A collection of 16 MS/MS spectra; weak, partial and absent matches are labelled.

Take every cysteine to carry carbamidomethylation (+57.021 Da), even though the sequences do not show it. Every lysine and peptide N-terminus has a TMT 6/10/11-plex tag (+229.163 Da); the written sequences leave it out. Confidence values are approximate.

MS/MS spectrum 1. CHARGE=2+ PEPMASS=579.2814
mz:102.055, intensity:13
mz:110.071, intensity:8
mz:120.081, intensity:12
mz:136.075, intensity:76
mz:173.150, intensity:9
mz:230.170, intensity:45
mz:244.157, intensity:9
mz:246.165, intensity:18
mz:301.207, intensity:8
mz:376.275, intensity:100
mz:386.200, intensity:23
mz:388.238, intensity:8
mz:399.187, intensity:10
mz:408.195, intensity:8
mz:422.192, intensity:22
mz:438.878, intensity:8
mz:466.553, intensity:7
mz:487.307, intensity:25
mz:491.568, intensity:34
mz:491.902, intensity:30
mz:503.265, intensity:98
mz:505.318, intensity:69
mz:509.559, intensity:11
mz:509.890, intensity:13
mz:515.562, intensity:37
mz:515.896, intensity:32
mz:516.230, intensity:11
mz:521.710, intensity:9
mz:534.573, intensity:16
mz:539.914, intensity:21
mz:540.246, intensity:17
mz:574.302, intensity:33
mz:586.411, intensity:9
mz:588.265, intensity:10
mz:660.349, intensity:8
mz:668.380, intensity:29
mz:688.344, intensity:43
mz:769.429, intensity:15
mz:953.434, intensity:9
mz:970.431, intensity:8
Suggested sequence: no peptide assigned

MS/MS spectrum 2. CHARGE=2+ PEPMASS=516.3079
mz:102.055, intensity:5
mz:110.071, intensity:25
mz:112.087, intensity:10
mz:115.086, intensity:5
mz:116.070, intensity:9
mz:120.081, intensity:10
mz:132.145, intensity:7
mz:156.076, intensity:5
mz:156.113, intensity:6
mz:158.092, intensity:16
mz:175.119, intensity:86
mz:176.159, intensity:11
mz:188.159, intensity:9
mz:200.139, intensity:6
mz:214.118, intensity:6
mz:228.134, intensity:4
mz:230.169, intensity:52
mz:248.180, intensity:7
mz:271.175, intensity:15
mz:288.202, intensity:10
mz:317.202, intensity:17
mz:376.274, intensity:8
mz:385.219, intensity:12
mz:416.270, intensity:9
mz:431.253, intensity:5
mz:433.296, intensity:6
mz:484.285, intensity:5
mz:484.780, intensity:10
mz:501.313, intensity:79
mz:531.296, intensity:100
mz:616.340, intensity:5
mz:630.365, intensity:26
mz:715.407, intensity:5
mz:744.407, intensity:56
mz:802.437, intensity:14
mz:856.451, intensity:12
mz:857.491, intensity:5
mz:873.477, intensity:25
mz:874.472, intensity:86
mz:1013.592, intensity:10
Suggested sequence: SVDVNIR
Estimated confidence: 0.95
Peak identities: 112.087 = imm(R-NH3) | 158.092 = y1-NH3 | 175.119 = y1 | 200.139 = int(NI-CO) | 214.118 = int(VN) | 228.134 = int(NI) | 230.169 = whole tag | 271.175 = y2-NH3 | 288.202 = y2 | 317.202 = b1 | 385.219 = y3-NH3 | 416.270 = b2 | 484.285 = y4-NH3 | 501.313 = y4 | 531.296 = b3 | 616.340 = y5 | 630.365 = b4 | 715.407 = y6 | 744.407 = b5 | 857.491 = b6

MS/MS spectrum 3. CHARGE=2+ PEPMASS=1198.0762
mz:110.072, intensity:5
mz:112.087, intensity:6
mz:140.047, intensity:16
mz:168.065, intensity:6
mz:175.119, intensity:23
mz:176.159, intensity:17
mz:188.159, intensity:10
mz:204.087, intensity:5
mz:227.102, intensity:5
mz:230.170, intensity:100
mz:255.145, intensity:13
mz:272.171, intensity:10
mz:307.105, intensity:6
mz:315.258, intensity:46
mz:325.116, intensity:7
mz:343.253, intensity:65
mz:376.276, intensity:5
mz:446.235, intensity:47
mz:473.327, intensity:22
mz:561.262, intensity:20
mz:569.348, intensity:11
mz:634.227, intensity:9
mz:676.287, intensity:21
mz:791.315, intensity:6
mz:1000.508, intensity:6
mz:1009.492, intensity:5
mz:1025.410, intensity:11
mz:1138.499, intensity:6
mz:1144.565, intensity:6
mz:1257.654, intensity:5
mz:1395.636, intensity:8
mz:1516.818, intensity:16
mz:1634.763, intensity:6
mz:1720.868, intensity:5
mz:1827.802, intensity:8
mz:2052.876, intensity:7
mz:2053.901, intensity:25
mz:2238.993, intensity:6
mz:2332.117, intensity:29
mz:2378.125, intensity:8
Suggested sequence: unknown

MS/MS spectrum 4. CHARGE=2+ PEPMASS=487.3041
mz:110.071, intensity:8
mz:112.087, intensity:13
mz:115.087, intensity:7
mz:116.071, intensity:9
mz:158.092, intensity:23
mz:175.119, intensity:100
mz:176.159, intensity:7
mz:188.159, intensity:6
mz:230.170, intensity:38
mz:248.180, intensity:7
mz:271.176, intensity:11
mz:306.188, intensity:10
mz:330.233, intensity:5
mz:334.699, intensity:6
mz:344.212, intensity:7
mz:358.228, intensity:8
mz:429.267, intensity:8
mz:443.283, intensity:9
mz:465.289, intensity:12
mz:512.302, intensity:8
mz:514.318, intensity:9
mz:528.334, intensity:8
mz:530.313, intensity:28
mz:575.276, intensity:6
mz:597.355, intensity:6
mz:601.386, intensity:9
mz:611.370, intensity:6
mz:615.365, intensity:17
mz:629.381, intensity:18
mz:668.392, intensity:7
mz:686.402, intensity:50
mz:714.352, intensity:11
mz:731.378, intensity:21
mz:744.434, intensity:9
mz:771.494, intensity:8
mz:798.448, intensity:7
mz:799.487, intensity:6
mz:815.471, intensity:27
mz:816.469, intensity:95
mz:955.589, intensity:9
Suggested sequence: QGVTALR
Estimated confidence: 0.70
Competing matches: other (0.30)
Peak identities: 112.087 = imm(R-NH3) | 158.092 = y1-NH3 | 175.119 = y1 | 230.170 = whole tag | 271.176 = y2-NH3 | 330.233 = a1 | 358.228 = b1 | 514.318 = b3 | 597.355 = b4-H2O | 615.365 = b4 | 668.392 = b5-H2O | 686.402 = b5 | 771.494 = a6 | 799.487 = b6

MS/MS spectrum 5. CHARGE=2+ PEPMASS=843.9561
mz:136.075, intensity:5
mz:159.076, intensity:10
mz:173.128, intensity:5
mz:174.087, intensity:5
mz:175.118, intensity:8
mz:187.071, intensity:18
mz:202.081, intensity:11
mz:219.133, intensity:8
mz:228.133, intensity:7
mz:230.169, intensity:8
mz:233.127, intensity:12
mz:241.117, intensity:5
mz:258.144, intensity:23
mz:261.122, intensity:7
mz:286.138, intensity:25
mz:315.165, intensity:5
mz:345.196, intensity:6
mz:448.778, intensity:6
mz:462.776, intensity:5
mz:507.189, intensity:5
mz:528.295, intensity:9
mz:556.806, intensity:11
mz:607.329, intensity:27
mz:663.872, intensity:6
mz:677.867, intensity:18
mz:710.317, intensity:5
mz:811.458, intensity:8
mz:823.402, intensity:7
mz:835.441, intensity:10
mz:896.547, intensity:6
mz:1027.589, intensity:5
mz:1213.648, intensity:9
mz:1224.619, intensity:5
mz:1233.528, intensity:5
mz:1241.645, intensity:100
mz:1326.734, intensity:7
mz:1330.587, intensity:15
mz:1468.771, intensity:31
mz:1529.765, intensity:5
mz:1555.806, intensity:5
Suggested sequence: DRPVNIMGEINSI
Estimated confidence: 0.98
Peak identities: 159.076 = int(GE-CO) | 174.087 = int(NS-CO) | 187.071 = int(GE) | 202.081 = int(NS) | 219.133 = y2 | 228.133 = int(NI) | 230.169 = whole tag | 315.165 = y3-H2O | 345.196 = b1 | 462.776 = b6^2+ | 528.295 = b7^2+ | 556.806 = b8^2+ | 677.867 = b10^2+ | 811.458 = b5 | 835.441 = parent-NH3^2+ | 1213.648 = a9 | 1224.619 = b9-NH3 | 1241.645 = b9 | 1468.771 = b11 | 1555.806 = b12

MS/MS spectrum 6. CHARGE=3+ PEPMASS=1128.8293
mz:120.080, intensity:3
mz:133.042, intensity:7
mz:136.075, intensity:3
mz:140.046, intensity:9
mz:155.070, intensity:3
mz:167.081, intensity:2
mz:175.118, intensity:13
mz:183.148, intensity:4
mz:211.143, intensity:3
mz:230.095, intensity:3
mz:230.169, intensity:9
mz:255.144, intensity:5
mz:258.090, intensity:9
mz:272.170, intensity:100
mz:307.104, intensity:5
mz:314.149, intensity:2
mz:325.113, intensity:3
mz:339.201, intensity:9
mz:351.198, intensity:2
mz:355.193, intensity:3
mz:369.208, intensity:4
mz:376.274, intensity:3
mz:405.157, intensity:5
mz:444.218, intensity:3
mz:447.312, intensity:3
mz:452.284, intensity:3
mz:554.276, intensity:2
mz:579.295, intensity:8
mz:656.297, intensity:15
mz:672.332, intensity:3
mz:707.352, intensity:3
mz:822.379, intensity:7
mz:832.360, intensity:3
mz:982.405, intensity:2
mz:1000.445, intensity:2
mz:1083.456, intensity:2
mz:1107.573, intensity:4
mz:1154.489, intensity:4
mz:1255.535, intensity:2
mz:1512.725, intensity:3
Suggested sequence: FSDGADCTATCENQSPCFPIQIPDGDPR
Estimated confidence: 0.90
Peak identities: 120.080 = imm(F) | 133.042 = imm(C(cam)) | 175.118 = y1 | 183.148 = int(PI-CO) | 211.143 = int(PI) | 230.095 = int(PC-CO) | 230.169 = whole tag | 255.144 = y2-NH3 | 258.090 = int(PC) | 272.170 = y2 | 339.201 = int(PIQ) | 405.157 = int(PCF) | 444.218 = y4 | 452.284 = int(PIQI) | 579.295 = b3 | 656.297 = y6 | 707.352 = b5 | 822.379 = b6 | 982.405 = b7 | 1083.456 = b8 | 1107.573 = y10 | 1154.489 = b9 | 1255.535 = b10

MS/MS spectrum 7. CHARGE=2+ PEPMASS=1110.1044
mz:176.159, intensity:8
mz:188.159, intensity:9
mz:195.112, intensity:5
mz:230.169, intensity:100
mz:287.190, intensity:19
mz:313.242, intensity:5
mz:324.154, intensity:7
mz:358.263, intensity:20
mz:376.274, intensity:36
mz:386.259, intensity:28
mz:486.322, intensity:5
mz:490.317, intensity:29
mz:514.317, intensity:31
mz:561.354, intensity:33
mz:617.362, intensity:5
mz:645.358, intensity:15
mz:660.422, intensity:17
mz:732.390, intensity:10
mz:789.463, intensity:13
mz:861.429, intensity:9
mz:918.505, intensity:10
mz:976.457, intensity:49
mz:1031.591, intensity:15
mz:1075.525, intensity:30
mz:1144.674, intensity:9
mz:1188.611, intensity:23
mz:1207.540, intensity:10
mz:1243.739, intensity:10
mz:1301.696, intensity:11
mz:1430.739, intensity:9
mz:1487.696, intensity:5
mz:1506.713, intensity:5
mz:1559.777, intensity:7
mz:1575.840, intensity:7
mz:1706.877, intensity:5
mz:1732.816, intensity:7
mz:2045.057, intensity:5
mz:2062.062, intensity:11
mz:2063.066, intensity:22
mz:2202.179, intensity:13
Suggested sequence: GVQMSEDVILEEVANK
Estimated confidence: 0.99
Peak identities: 230.169 = whole tag | 287.190 = b1 | 358.263 = a2 | 376.274 = y1 | 386.259 = b2 | 486.322 = a3 | 490.317 = y2 | 514.317 = b3 | 561.354 = y3 | 617.362 = a4 | 645.358 = b4 | 660.422 = y4 | 732.390 = b5 | 789.463 = y5 | 861.429 = b6 | 918.505 = y6 | 976.457 = b7 | 1031.591 = y7 | 1075.525 = b8 | 1144.674 = y8 | 1188.611 = b9 | 1243.739 = y9 | 1301.696 = b10 | 1430.739 = b11 | 1559.777 = b12

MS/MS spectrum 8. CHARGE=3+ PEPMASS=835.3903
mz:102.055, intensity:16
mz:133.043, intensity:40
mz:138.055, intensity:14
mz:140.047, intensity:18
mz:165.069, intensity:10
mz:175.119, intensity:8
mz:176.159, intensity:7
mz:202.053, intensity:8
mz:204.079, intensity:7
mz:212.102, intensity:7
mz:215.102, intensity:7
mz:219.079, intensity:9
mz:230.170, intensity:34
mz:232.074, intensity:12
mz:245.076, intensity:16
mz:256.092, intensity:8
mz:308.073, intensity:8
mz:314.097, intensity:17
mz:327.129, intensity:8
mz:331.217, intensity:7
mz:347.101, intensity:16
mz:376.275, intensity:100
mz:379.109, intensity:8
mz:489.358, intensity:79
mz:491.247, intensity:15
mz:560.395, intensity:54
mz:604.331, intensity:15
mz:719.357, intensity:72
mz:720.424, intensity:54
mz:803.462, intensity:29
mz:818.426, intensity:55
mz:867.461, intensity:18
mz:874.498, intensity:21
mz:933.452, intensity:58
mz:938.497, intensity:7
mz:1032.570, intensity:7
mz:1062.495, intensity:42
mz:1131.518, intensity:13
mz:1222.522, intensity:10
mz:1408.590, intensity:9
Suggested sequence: TCLDVDECADGTAM[+15.9949]CALK
Estimated confidence: 0.99
Peak identities: 102.055 = imm(E) | 133.043 = imm(C(cam)) | 204.079 = int(CA-CO) | 215.102 = int(DV) | 219.079 = int(AM[+15.9949]) | 230.170 = whole tag | 232.074 = int(CA) | 245.076 = int(DE) | 308.073 = int(M[+15.9949]C) | 331.217 = b1 | 347.101 = int(CAD) | 376.275 = y1 | 379.109 = int(AM[+15.9949]C) | 489.358 = y2 | 491.247 = b2 | 560.395 = y3 | 604.331 = b3 | 719.357 = b4 | 720.424 = y4 | 803.462 = y5-CH4SO | 818.426 = b5 | 867.461 = y5 | 874.498 = y6-CH4SO | 933.452 = b6 | 938.497 = y6 | 1032.570 = y8-CH4SO | 1062.495 = b7 | 1222.522 = b8 | 1408.590 = b10

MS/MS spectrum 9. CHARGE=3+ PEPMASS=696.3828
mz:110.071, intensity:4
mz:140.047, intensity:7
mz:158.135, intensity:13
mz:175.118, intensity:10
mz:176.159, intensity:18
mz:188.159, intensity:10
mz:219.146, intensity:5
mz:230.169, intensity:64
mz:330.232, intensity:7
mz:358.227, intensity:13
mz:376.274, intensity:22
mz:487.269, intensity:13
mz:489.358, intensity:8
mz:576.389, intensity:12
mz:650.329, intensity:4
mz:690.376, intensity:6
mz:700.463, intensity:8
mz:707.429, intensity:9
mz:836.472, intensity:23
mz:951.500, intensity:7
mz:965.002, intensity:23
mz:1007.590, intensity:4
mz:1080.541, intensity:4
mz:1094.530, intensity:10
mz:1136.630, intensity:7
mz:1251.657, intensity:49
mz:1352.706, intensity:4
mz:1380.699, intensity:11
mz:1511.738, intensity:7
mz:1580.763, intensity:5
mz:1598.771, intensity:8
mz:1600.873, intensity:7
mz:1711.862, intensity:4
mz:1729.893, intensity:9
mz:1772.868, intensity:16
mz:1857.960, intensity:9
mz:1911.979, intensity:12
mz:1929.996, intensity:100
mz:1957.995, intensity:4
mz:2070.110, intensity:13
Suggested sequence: QEYKEDEMSLK
Estimated confidence: 0.99
Peak identities: 230.169 = whole tag | 330.232 = a1 | 358.227 = b1 | 376.274 = y1 | 487.269 = b2 | 489.358 = y2 | 576.389 = y3 | 650.329 = b3 | 690.376 = parent-H2O^3+ | 707.429 = y4 | 836.472 = y5 | 951.500 = y6 | 1007.590 = b4 | 1080.541 = y7 | 1136.630 = b5 | 1251.657 = b6 | 1352.706 = a7 | 1380.699 = b7 | 1511.738 = b8 | 1580.763 = b9-H2O | 1598.771 = b9 | 1600.873 = y9 | 1711.862 = b10 | 1729.893 = y10

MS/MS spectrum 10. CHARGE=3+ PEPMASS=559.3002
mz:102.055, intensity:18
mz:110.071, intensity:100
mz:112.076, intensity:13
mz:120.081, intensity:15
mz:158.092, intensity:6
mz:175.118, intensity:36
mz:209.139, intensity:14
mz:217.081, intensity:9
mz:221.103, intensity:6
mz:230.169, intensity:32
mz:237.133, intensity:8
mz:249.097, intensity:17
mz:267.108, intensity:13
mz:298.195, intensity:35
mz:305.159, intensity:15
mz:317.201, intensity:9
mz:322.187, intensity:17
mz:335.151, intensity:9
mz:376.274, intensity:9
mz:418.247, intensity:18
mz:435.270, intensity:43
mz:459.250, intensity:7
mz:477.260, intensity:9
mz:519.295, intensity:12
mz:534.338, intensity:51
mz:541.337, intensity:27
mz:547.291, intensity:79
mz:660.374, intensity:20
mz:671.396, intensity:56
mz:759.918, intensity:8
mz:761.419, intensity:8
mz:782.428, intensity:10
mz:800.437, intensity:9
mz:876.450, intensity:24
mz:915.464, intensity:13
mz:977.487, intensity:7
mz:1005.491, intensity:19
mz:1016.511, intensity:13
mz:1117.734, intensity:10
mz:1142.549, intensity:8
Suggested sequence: STEITDEHVIFR
Estimated confidence: 0.99
Peak identities: 102.055 = imm(E) | 110.071 = imm(H) | 120.081 = imm(F) | 158.092 = y1-NH3 | 175.118 = y1 | 209.139 = int(HV-CO) | 217.081 = int(TD) | 230.169 = whole tag | 237.133 = int(HV) | 249.097 = int(EH-H2O) | 267.108 = int(EH) | 305.159 = y2-NH3 | 317.201 = b1 | 322.187 = y2 | 418.247 = b2 | 435.270 = y3 | 519.295 = a3 | 534.338 = y4 | 547.291 = b3 | 660.374 = b4 | 671.396 = y5 | 761.419 = b5 | 782.428 = y6-H2O | 800.437 = y6 | 876.450 = b6 | 915.464 = y7 | 1005.491 = b7 | 1016.511 = y8 | 1142.549 = b8

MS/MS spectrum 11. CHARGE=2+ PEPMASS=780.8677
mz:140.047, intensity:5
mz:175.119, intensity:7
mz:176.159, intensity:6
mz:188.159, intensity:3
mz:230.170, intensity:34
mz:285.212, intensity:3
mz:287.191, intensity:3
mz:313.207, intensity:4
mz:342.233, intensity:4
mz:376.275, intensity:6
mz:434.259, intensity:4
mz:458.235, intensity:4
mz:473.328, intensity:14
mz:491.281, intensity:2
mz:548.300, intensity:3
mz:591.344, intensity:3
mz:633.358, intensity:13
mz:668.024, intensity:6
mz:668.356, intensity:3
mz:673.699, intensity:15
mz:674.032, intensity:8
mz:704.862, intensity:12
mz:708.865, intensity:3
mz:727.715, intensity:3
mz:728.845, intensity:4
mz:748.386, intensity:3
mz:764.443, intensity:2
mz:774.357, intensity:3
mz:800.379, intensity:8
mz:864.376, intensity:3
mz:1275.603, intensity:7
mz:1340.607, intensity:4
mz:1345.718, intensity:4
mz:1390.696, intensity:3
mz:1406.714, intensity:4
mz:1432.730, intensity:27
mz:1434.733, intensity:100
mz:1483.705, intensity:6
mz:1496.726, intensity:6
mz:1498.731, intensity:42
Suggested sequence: M[+15.9949]M[+15.9949]GMTDCPK
Estimated confidence: 0.35
Competing matches: M[+15.9949]MGM[+15.9949]TDCPK (0.35); MM[+15.9949]GM[+15.9949]TDCPK (0.20)
Too few site-determining ions to place the modification firmly.
Peak identities, assuming the first: 230.170 = whole tag | 376.275 = y1 | 473.328 = y2 | 633.358 = y3 | 748.386 = y4 | 864.376 = b6-CH4SO

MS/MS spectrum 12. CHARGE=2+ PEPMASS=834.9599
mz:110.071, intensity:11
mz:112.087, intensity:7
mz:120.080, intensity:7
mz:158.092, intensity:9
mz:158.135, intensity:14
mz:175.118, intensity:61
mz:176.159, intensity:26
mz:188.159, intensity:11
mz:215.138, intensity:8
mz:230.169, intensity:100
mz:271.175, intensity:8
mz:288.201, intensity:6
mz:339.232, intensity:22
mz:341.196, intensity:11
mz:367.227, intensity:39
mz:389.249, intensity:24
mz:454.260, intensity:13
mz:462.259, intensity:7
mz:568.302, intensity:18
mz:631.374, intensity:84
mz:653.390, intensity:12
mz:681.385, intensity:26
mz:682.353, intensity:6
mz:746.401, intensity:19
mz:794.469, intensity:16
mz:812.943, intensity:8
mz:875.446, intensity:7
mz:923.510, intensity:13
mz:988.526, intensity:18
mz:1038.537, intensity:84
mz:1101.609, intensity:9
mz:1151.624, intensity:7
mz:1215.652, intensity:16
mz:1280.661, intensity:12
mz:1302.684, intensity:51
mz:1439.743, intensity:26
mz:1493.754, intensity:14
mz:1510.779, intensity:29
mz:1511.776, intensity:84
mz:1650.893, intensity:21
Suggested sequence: HSNILEDLETLR
Estimated confidence: 0.99
Peak identities: 110.071 = imm(H) | 112.087 = imm(R-NH3) | 158.092 = y1-NH3 | 175.118 = y1 | 215.138 = int(TL) | 230.169 = whole tag | 271.175 = y2-NH3 | 288.201 = y2 | 339.232 = a1 | 367.227 = b1 | 389.249 = y3 | 454.260 = b2 | 462.259 = b6^2+ | 568.302 = b3 | 631.374 = y5 | 653.390 = a4 | 681.385 = b4 | 682.353 = b10-H2O^2+ | 746.401 = y6 | 794.469 = b5 | 875.446 = y7 | 923.510 = b6 | 988.526 = y8 | 1038.537 = b7 | 1101.609 = y9 | 1151.624 = b8 | 1215.652 = y10 | 1280.661 = b9 | 1302.684 = y11

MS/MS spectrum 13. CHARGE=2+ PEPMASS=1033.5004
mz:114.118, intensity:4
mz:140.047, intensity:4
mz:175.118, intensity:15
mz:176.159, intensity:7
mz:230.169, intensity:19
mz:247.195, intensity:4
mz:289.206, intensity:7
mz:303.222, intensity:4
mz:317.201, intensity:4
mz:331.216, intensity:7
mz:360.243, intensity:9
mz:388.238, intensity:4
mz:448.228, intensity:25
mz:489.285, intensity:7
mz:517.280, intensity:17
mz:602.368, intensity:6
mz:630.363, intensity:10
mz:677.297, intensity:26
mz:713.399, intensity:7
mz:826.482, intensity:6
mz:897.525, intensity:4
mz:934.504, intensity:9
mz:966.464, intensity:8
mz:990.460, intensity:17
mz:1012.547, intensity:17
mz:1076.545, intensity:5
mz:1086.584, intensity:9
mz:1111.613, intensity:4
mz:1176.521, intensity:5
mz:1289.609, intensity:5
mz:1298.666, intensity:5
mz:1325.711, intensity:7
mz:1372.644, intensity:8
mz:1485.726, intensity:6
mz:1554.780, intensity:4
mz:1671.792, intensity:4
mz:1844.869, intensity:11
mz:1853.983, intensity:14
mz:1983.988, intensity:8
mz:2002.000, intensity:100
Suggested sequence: TGELM[+15.9949]LADVVDNDSWR
Estimated confidence: 0.90
Peak identities: 175.118 = y1 | 230.169 = whole tag | 303.222 = a1 | 331.216 = b1 | 360.243 = a2 | 388.238 = b2 | 448.228 = y3 | 489.285 = a3 | 517.280 = b3 | 602.368 = a4 | 630.363 = b4 | 677.297 = y5 | 713.399 = b5-CH4SO | 826.482 = b6-CH4SO | 897.525 = b7-CH4SO | 990.460 = y8 | 1012.547 = b8-CH4SO | 1076.545 = b8 | 1111.613 = b9-CH4SO | 1176.521 = y10 | 1289.609 = y11 | 1325.711 = b11-CH4SO | 1372.644 = y12-CH4SO | 1485.726 = b12-H2O | 1554.780 = b13-CH4SO | 1671.792 = y15-CH4SO

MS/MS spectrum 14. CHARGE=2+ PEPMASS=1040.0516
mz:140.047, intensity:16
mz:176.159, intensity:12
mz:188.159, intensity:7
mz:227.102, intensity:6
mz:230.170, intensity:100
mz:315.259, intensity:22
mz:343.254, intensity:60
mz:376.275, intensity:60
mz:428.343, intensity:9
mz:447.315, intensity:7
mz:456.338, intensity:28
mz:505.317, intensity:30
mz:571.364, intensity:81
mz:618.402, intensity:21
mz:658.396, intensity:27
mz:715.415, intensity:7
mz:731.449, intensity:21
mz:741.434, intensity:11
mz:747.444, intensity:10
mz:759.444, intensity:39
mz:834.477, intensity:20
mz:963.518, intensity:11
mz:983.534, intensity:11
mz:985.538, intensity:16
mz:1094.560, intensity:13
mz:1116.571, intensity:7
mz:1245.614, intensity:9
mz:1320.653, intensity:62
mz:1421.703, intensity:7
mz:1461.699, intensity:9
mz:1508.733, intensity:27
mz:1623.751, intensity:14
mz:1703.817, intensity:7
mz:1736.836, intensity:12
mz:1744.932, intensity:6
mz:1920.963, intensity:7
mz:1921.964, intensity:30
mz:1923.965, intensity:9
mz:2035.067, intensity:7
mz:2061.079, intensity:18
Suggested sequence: LIDSTPEMESEIEK
Estimated confidence: 0.99
Peak identities: 227.102 = int(PE) | 230.170 = whole tag | 315.259 = a1 | 343.254 = b1 | 376.275 = y1 | 428.343 = a2 | 456.338 = b2 | 505.317 = y2 | 571.364 = b3 | 618.402 = y3 | 658.396 = b4 | 731.449 = a5 | 741.434 = b5-H2O | 747.444 = y4 | 759.444 = b5 | 834.477 = y5 | 963.518 = y6 | 985.538 = b7 | 1094.560 = y7 | 1116.571 = b8 | 1245.614 = b9 | 1320.653 = y9 | 1421.703 = y10 | 1461.699 = b11 | 1508.733 = y11 | 1623.751 = y12 | 1703.817 = b13 | 1736.836 = y13

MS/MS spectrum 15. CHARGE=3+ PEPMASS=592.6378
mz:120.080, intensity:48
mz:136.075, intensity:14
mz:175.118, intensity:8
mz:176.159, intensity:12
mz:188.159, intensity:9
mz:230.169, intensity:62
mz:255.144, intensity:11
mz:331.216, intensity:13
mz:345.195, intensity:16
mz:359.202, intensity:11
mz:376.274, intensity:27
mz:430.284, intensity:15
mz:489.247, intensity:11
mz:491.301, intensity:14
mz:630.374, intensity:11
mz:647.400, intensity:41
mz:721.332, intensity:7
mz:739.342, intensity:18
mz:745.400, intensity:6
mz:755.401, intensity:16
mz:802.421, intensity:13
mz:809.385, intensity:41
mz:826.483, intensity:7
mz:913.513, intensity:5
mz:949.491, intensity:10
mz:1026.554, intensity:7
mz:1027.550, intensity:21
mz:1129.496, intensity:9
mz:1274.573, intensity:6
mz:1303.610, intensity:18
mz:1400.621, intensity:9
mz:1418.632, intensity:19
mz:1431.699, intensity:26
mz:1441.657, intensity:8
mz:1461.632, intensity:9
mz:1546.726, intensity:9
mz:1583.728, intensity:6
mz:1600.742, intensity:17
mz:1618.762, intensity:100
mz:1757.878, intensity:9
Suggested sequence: DGSYSAFGDRDK
Estimated confidence: 0.99
Peak identities: 120.080 = imm(F) | 136.075 = imm(Y) | 230.169 = whole tag | 345.195 = b1 | 376.274 = y1 | 489.247 = b3 | 491.301 = y2 | 630.374 = y3-NH3 | 647.400 = y3 | 721.332 = b5-H2O | 739.342 = b5 | 745.400 = y4-NH3 | 802.421 = y5-NH3 | 949.491 = y6-NH3 | 1129.496 = b9 | 1400.621 = b11 | 1431.699 = y11

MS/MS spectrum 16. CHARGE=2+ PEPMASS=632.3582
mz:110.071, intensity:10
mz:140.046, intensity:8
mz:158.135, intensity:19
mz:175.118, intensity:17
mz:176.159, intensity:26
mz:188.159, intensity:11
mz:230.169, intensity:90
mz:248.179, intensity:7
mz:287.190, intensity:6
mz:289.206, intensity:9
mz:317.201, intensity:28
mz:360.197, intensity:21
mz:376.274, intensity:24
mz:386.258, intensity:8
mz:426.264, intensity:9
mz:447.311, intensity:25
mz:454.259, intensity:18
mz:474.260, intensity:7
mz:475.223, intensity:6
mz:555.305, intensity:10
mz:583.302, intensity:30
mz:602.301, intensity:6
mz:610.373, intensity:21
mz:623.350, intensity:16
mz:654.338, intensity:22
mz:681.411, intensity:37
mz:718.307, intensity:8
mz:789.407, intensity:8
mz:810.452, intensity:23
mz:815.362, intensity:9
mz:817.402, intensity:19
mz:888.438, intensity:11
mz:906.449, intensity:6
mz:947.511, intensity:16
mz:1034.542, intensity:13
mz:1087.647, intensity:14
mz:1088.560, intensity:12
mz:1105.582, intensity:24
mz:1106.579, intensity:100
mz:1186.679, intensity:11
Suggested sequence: SHEAYAK
Estimated confidence: 0.99
Peak identities: 110.071 = imm(H) | 230.169 = whole tag | 289.206 = a1 | 317.201 = b1 | 376.274 = y1 | 426.264 = a2 | 447.311 = y2 | 454.259 = b2 | 474.260 = y6^2+ | 555.305 = a3 | 583.302 = b3 | 610.373 = y3 | 623.350 = parent-H2O^2+ | 654.338 = b4 | 681.411 = y4 | 789.407 = a5 | 810.452 = y5 | 817.402 = b5 | 888.438 = b6 | 947.511 = y6

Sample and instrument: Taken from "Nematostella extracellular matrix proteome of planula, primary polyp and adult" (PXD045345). Material from Nematostella vectensis was analysed. The digest was prepared with trypsin. The instrument in this experiment was Q Exactive.